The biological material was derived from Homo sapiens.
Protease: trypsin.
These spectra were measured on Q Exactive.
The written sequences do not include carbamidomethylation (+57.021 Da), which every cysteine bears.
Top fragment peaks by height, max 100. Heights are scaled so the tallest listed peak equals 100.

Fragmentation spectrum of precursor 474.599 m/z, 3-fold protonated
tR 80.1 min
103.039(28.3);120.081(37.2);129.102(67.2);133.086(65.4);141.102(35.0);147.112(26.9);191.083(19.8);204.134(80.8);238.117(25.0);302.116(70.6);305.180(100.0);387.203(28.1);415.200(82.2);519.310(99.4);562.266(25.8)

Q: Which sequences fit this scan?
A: (ac)-MQIFVK(gg)TLTGK (prob. 99%)

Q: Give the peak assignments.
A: F immonium = 120.081 | y(1)-H2O = 129.102 | y(1) = 147.112 | y(2) = 204.134 | b(2) = 302.116 | y(3) = 305.180 | a(3) = 387.203 | b(3) = 415.200 | y(5) = 519.310 | b(4) = 562.266